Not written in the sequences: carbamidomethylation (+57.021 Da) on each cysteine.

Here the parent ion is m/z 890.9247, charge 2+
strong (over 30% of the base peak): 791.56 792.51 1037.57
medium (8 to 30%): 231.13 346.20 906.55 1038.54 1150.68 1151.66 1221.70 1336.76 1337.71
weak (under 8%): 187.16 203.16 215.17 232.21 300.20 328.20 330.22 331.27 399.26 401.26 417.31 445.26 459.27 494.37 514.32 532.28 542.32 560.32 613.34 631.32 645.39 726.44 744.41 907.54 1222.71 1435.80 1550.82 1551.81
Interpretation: TEDVDALMDPSLYVGR
Probability correct: 99%
Elemental formula: C76H121N19O28S
Bond coverage: 11 of 15
Residues whose order the peaks leave open: T1-E2, P10-L12, G15-R16
Matched peaks: 232.21 y2 | 331.27 y3 | 494.37 y4 | 791.56 y7 | 906.55 y8 | 1037.57 y9 | 1150.68 y10 | 1221.70 y11 | 1336.76 y12 | 1435.80 y13 | 1550.82 y14 | 231.13 b2 | 346.20 b3 | 445.26 b4 | 560.32 b5 | 631.32 b6 | 744.41 b7 | 215.17 y2-NH3 | 328.20 b3-H2O | 542.32 b5-H2O | 613.34 b6-H2O | 726.44 b7-H2O | 203.16 a2 | 417.31 a4 | 532.28 a5 | 792.51 y7 iso1 | 907.54 y8 iso1 | 1038.54 y9 iso1 | 1151.66 y10 iso1 | 1222.71 y11 iso1 | 1337.71 y12 iso1 | 1551.81 y14 iso1

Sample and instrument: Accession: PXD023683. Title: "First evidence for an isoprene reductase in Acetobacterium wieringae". The sample: organism: enrichment culture (Acetobacterium wieringae and Comamonas sp.); material: cells; medium: H2/bicarbonate minimal medium; treatment: isoprene; time: 10 days. The peptides come from proteins digested with trypsin. Acquisition: HCD on Orbitrap Fusion Lumos. The fragment scans are low resolution (about ±0.5 m/z).